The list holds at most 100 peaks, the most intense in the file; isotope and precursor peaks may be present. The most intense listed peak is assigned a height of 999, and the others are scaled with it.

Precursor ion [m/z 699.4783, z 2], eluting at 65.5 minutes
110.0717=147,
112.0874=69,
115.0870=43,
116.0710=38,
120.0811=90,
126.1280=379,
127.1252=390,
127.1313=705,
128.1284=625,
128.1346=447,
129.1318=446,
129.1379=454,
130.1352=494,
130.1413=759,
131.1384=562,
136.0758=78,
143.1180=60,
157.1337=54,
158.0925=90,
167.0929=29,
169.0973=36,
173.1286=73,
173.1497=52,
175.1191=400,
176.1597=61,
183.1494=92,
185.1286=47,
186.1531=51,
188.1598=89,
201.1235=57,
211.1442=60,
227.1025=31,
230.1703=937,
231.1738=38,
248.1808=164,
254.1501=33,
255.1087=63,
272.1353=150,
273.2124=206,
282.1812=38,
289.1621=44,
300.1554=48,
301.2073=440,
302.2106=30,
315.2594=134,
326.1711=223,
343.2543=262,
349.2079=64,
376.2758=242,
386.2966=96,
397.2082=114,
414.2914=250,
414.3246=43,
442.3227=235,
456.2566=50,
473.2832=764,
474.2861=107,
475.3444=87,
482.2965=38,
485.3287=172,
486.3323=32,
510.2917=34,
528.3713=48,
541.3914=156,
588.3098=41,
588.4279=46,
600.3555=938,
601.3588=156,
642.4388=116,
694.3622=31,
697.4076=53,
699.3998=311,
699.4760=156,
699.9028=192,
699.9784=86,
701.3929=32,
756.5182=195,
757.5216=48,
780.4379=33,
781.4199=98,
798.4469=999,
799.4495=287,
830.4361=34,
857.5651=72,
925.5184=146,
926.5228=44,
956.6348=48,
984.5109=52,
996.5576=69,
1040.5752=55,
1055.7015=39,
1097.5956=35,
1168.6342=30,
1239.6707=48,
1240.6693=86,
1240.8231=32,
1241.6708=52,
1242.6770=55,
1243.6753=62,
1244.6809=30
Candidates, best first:
1. [TMT6plex]-LVVTPALVK[TMT6plex] (prob. 99%)
Calculated monoisotopic mass: 1396.9423 Da; Mass error: -0.2 ppm; Cleavages seen: 7 of 8; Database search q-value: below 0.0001; Neutral mass: 1396.942 Da
Peak annotations:
- reporter ion, 126.1280
- reporter ion, 127.1252
- reporter ion, 127.1313
- reporter ion, 128.1284
- reporter ion, 128.1346
- reporter ion, 129.1318
- reporter ion, 129.1379
- reporter ion, 130.1352
- reporter ion, 130.1413
- reporter ion, 131.1384
- cleaved tag, 230.1703
- cleaved tag iso1, 231.1738
- a1, 315.2594
- b1, 343.2543
- y1, 376.2758
- a2, 414.3246
- b2, 442.3227
- y2, 475.3444
- b3, 541.3914
- y3, 588.4279
- b4, 642.4388
- parent++, 699.4760
- parent++ iso1, 699.9784
- y5, 756.5182
- y5 iso1, 757.5216
- y6, 857.5651
- y7, 956.6348
- y8, 1055.7015
Probable second peptide in the scan: [TMT6plex]-AIADPLDALNR [z=2] - y1 175.1191, y2 289.1621, b2 414.2914, y4 473.2832, b3 485.3287, y5 588.3098, b4 600.3555, b5 697.4076, y6 701.3929, y7 798.4469, b7 925.5184, y9 984.5109, b8 996.5576, y10 1097.5956

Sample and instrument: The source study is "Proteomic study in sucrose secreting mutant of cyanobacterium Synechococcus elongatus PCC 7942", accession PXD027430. The origin of the sample is Synechococcus elongatus PCC 7942 = FACHB-805. Protein pellets digested with trypsin in ammonium bicarbonate/trifluoroethanol after TCEP/iodoacetamide; C18 StageTip cleanup; TMT labelling, pooled, SepPak cleanup; nanoLC C18 125 min gradient; Q Exactive HF-X, top-10 HCD. Sample conditions: strain: PCC 7942. The protein sample was treated with trypsin for digestion.